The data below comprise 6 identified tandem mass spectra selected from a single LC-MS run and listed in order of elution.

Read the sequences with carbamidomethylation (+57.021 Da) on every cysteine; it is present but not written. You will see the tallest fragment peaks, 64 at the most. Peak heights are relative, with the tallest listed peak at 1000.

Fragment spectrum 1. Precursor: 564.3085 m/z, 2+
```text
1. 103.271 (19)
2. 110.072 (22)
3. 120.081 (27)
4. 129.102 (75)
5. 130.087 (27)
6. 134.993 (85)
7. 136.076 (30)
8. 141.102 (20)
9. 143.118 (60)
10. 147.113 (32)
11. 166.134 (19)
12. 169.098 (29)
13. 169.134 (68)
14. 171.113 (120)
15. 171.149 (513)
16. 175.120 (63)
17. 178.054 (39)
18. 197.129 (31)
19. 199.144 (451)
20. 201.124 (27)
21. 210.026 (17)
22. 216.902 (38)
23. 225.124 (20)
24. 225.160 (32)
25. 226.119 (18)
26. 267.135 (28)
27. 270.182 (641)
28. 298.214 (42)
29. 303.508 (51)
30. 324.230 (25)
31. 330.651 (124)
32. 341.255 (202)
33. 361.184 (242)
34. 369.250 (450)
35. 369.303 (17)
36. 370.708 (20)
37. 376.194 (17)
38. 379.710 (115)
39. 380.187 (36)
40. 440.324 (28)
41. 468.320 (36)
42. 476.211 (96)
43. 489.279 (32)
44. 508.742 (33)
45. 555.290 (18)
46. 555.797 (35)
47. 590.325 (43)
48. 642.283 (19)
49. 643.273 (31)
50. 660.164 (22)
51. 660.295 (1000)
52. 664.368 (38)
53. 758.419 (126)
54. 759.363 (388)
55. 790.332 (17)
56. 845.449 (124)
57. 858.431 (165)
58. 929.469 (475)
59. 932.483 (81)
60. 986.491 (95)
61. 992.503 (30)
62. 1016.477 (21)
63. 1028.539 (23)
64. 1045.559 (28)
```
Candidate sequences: {"VVAVVPSN[Deamidated]GER": "99%"}
Calculated mass: 1126.5982 Da
Intensity explained: 77%
Bond coverage: 8 of 10
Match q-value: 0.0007
Assigned peaks: 143.118 int. VA-CO, 169.134 int. VP-CO, 171.113 int. VA, 171.149 a2, 175.120 y1, 197.129 int. VP, 199.144 b2, 270.182 b3, 330.651 y6^2+, 341.255 a4, 361.184 y3, 369.250 b4, 380.187 y7^2+, 440.324 a5, 468.320 b5, 476.211 y4, 555.797 parent-NH3^2+, 642.283 y6-H2O, 643.273 y6-NH3, 660.295 y6, 759.363 y7, 858.431 y8, 929.469 y9, 1028.539 y10

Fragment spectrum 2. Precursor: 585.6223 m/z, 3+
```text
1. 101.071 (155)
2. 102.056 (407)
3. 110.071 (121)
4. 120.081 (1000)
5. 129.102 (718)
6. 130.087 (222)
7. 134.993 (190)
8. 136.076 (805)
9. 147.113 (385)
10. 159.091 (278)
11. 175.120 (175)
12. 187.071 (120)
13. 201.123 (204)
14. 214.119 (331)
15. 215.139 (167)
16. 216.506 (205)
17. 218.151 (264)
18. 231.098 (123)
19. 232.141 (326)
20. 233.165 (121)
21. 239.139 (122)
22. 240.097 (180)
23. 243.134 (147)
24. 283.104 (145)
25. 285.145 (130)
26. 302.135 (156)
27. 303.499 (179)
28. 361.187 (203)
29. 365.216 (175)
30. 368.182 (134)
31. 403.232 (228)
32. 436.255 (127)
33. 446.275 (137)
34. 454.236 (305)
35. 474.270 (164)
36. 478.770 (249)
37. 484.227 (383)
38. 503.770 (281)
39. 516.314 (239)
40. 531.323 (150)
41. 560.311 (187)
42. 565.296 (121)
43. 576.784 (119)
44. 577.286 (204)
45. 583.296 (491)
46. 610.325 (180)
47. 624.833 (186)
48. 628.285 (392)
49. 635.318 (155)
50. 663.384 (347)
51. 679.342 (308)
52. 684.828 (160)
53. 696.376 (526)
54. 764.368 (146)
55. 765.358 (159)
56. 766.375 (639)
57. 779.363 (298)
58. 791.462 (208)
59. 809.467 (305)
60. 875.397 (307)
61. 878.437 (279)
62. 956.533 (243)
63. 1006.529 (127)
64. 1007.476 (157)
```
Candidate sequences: {"FKSYYADLSNEAFAK with an M+1 precursor": "99%"}
Calculated mass: 1752.8359 Da
Intensity explained: 35%
Bond coverage: 8 of 14
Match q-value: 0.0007
Assigned peaks: 102.056 imm. E, 120.081 imm. F, 129.102 y1-H2O, 130.087 y1-NH3, 136.076 imm. Y, 147.113 y1, 201.123 y2-NH3, 218.151 y2, 365.216 y3, 436.255 y4, 565.296 y5, 679.342 y6, 766.375 y7, 875.397 b7

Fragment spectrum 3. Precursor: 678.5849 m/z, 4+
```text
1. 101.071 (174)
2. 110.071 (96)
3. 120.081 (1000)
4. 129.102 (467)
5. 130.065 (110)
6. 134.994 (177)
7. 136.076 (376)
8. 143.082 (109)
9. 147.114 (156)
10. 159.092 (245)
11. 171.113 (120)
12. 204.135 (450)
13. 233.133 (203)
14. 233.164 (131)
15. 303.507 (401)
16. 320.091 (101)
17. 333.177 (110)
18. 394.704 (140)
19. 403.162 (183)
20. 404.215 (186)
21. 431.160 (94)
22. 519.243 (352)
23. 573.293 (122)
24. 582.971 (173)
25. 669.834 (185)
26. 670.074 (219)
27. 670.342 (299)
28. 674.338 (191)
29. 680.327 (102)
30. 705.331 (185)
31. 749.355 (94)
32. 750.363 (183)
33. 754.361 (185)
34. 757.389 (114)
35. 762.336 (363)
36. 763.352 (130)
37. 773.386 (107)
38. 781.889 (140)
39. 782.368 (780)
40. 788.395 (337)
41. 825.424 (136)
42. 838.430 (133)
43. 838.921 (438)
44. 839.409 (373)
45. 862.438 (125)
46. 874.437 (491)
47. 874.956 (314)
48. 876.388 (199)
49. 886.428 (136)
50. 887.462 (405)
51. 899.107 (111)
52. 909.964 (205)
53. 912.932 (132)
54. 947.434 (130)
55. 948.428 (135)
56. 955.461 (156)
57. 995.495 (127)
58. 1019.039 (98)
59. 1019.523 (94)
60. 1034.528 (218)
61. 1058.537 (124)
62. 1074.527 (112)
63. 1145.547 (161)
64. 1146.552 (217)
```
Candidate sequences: {"AGYKPGVDVFLGM[Oxidation]DVASTEFYKDGK with an M+1 precursor": "99%"}
Calculated mass: 2709.2996 Da
Intensity explained: 41%
Bond coverage: 12 of 24
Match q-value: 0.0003
Assigned peaks: 101.071 a2, 120.081 imm. F, 129.102 y1-H2O, 136.076 imm. Y, 147.114 y1, 204.135 y2, 320.091 int. GM[Oxidation]D, 394.704 b8^2+, 680.327 y12^2+, 757.389 y6, 782.368 y14^2+, 788.395 b8, 862.438 b17^2+, 886.428 y7, 887.462 b9, 912.932 b18^2+, 1034.528 b10, 1074.527 y9, 1145.547 y10, 1146.552 y10 iso1

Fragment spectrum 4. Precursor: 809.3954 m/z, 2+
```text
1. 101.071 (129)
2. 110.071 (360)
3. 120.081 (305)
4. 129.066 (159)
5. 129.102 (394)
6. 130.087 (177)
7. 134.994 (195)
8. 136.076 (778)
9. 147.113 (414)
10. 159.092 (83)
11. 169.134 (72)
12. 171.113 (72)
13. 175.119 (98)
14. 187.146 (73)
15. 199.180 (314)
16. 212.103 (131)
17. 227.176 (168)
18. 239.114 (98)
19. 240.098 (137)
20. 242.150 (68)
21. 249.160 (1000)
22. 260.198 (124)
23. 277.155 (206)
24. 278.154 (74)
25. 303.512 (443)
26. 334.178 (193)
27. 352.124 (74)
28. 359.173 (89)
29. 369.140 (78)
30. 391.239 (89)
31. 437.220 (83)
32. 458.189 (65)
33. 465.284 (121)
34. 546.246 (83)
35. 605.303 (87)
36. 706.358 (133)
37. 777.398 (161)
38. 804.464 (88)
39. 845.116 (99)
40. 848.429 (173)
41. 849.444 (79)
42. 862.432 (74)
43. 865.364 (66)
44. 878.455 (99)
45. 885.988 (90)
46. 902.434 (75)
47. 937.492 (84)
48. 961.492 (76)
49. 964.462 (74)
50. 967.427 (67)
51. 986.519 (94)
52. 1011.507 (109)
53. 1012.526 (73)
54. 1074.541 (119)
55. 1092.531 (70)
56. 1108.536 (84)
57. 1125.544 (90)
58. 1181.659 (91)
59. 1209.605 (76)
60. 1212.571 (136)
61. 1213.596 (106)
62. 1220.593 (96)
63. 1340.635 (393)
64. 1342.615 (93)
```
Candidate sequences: {"YIGASNYAAWELMK with an M+1 precursor": "99%"}
Calculated mass: 1615.7705 Da
Intensity explained: 50%
Bond coverage: 11 of 13
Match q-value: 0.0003
Assigned peaks: 101.071 int. GA-CO, 129.066 int. GA, 129.102 y1-H2O, 130.087 y1-NH3, 136.076 imm. Y, 147.113 y1, 159.092 imm. W, 171.113 int. IG, 242.150 int. IGA, 249.160 a2, 277.155 b2, 278.154 y2, 334.178 b3, 391.239 y3, 706.358 y5, 777.398 y6, 848.429 y7, 1011.507 y8, 1125.544 y9, 1212.571 y10, 1340.635 y12

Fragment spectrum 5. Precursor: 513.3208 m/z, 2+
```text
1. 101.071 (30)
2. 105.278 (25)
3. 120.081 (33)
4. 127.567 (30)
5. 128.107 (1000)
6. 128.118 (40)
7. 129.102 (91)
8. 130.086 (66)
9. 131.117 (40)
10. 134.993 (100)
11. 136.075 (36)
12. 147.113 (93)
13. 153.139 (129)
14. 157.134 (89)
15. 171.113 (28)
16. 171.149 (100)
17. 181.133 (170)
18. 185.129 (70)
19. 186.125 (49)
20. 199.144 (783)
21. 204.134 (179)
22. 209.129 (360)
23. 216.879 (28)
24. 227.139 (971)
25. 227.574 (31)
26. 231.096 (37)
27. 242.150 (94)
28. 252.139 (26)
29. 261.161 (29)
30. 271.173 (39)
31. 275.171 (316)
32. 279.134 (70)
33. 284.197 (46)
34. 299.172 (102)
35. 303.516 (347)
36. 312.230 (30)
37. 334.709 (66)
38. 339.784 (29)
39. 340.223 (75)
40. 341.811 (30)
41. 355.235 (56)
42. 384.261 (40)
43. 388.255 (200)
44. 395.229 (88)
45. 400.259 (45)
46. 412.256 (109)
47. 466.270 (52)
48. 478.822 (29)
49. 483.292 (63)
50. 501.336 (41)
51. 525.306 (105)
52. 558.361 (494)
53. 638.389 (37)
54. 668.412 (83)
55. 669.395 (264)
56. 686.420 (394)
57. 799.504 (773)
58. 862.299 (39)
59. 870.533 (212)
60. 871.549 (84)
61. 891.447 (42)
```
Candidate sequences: {"[Acetyl]-LALQGLIAGK": "85%"}
Calculated mass: 1024.6281 Da
Intensity explained: 79%
Bond coverage: 9 of 9
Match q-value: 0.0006
Assigned peaks: 101.071 imm. Q, 128.107 a1, 129.102 y1-H2O, 130.086 y1-NH3, 147.113 y1, 157.134 int. AL-CO, 171.113 int. GL, 185.129 int. AL, 186.125 y2-H2O, 199.144 a2, 204.134 y2, 209.129 b2-H2O, 227.139 b2, 242.150 int. LQ, 271.173 y6-NH3^2+, 275.171 y3, 284.197 int. GLI, 299.172 int. LQG, 312.230 a3, 340.223 b3, 355.235 int. GLIA, 388.255 y4, 400.259 y8^2+, 412.256 int. LQGL, 501.336 y5, 525.306 b5, 558.361 y6, 638.389 b6, 669.395 y7-NH3, 686.420 y7, 799.504 y8, 870.533 y9

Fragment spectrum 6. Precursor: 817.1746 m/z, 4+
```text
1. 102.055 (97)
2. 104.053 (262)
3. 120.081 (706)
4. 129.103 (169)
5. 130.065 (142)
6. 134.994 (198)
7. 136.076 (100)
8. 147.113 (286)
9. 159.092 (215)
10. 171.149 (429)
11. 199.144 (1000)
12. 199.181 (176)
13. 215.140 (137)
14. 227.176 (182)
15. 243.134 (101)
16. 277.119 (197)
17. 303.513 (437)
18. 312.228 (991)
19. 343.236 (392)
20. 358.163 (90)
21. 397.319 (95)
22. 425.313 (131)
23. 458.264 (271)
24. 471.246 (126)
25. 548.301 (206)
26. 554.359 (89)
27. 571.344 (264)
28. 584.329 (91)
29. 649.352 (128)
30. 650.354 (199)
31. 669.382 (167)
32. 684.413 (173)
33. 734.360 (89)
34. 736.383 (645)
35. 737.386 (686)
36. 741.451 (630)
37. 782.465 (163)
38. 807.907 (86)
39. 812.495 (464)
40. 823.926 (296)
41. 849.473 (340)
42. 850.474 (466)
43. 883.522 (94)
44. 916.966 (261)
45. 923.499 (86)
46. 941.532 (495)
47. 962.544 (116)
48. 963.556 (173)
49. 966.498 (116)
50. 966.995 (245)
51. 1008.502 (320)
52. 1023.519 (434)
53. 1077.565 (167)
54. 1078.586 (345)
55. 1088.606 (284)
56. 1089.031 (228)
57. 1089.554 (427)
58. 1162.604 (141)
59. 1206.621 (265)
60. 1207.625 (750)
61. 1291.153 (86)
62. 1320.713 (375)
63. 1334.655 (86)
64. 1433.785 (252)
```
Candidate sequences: {"LKKEEVGVGYNAATGEWVNMFEAGIIDPVK with an M+1 precursor": "90%"}
Calculated mass: 3263.6537 Da
Intensity explained: 38%
Bond coverage: 14 of 29
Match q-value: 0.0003
Assigned peaks: 102.055 imm. E, 104.053 imm. M, 120.081 imm. F, 129.103 y1-H2O, 136.076 imm. Y, 147.113 y1, 159.092 imm. W, 343.236 y3, 358.163 int. EEV, 458.264 y4, 571.344 y5, 741.451 y7, 812.495 y8, 823.926 b16^2+, 883.522 b8, 916.966 b17^2+, 941.532 y9, 966.498 b18^2+, 966.995 b18^2+ iso1, 1008.502 y28^3+, 1023.519 b19^2+, 1088.606 y10, 1089.031 b20^2+

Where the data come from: Derived from Cohnella sp. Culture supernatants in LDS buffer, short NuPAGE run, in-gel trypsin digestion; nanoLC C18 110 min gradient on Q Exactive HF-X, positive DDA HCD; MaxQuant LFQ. Sample details: strain: 56 VKM B-36720; genome: JAZDQE000000000; material: culture supernatant (secretome); extract: in-gel tryptic digest. The protein sample was treated with trypsin for digestion. Precursor fragmentation: HCD.